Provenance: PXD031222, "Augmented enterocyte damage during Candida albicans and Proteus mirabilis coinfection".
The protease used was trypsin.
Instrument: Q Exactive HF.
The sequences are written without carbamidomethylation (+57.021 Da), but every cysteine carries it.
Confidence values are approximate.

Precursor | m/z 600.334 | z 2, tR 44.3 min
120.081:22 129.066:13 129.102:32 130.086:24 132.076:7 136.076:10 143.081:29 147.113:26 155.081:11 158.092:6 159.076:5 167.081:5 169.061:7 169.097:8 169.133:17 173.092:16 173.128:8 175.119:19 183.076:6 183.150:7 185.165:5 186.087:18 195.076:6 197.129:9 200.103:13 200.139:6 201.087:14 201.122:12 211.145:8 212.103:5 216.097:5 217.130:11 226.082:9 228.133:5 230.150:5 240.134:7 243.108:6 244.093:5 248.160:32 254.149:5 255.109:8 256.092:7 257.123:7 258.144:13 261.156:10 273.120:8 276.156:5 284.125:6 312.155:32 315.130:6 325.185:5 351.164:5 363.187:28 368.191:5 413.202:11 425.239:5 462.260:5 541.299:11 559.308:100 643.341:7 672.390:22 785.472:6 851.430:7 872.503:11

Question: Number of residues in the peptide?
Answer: Length: 12 residues.

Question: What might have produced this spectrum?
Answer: AAGQSIIPVDTK - high, 99%

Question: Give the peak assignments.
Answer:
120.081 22 ?
129.066 13 ?
129.102 32 y1-18
130.086 24 y1-17
132.076 7 ?
136.076 10 ?
143.081 29 b2
147.113 26 y1
155.081 11 ?
158.092 6 ?
159.076 5 ?
167.081 5 ?
169.061 7 ?
169.097 8 ?
169.133 17 ?
173.092 16 ?
173.128 8 ?
175.119 19 ?
183.076 6 ?
183.150 7 ?
185.165 5 ?
186.087 18 ?
195.076 6 ?
197.129 9 ?
200.103 13 b3
200.139 6 ?
201.087 14 ?
201.122 12 ?
211.145 8 ?
212.103 5 ?
216.097 5 ?
217.130 11 ?
226.082 9 ?
228.133 5 ?
230.150 5 y2-18
240.134 7 ?
243.108 6 ?
244.093 5 ?
248.160 32 y2
254.149 5 ?
255.109 8 int GQS-18
256.092 7 ?
257.123 7 int AGQ
258.144 13 ?
261.156 10 ?
273.120 8 int GQS
276.156 5 ?
284.125 6 ?
312.155 32 int PVD
315.130 6 ?
325.185 5 ?
351.164 5 ?
363.187 28 y3
368.191 5 ?
413.202 11 int PVDT
425.239 5 int IPVD
462.260 5 y4
541.299 11 y5-18
559.308 100 y5
643.341 7 ?
672.390 22 y6
785.472 6 y7
851.430 7 ?
872.503 11 y8

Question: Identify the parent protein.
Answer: D-erythrose-4-phosphate dehydrogenase (epd, B4EUH7, Proteus mirabilis), residues 203 to 214.

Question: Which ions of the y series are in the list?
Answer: y1, y2, y3, y4, y5, y6, y7 and y8.